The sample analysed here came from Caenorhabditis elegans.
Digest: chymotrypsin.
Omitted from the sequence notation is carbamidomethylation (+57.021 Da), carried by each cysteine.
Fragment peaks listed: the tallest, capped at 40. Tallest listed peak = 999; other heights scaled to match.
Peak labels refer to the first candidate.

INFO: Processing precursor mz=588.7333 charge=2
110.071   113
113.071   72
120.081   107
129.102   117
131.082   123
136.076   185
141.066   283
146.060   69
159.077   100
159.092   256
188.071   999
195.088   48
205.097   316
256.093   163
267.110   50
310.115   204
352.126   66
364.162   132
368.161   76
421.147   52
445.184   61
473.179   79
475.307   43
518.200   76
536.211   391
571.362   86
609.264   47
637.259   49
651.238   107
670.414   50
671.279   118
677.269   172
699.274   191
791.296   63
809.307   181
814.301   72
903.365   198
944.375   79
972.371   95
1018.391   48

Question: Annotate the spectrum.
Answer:
* 536.211 = internal-PEHGD
* 205.097 = y1
* 141.066 = b2-H2O
* 159.092 = immonium W
* 310.115 = internal-HGD
* 903.365 = y7
* 699.274 = internal-PEHGDY
* 136.076 = immonium Y
* 809.307 = b8
* 677.269 = y5
* 256.093 = b3-H2O
* 364.162 = internal-PEH
* 131.082 = a2
* 110.071 = immonium H
* 159.077 = b2
* 972.371 = b9
* 473.179 = internal-HGDY
* 944.375 = a9
* 368.161 = y2
* 791.296 = b8-H2O
* 267.110 = internal-EH
* 637.259 = b6
* 195.088 = internal-HG
* 1018.391 = y8
* 609.264 = a6

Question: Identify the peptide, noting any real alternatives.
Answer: GTDPEHGDYW
Posterior probability: 99%

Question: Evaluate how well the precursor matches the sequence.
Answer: Calc. m/z 588.7333, error +0.1 ppm.

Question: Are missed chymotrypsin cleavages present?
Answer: 1 missed: after Y9.

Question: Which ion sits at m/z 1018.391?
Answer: What appears at m/z 1018.391 is y8, namely the last 8 residues (DPEHGDYW), charge 1+.

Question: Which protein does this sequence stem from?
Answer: Cathepsin L-like (cpl-1, O45734), residues 291 to 300.